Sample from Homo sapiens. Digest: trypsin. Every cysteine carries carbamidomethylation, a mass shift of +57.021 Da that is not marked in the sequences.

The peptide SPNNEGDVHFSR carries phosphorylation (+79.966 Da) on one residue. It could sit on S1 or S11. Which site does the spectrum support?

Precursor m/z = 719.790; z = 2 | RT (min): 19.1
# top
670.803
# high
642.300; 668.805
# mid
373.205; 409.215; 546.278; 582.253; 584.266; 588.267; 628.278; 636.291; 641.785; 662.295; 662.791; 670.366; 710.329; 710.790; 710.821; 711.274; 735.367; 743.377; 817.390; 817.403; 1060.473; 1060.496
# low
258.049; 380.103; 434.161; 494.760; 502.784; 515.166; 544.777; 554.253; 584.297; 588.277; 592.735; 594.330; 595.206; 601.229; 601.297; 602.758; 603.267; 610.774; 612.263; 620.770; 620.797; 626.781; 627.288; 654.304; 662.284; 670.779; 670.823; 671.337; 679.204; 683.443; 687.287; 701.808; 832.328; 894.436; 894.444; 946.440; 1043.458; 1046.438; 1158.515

y3 at 409.215, y11 2+ at 636.291 and y9 at 1060.473: consistent with S1, not with S11. The modification sits at S1, so the peptide is S(+79.97)PNNEGDVHFSR.

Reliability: 99%
Assigned peaks: 409.22 -> y3; 546.28 -> y4; 627.29 -> y11-H2O 2+; 636.29 -> y11 2+; 670.80 -> p-H3PO4 2+; 679.20 -> b6; 710.79 -> p-H2O 2+; 711.27 -> p-NH3 2+; 817.39 -> y7; 946.44 -> y8; 1043.46 -> y9-NH3; 1060.47 -> y9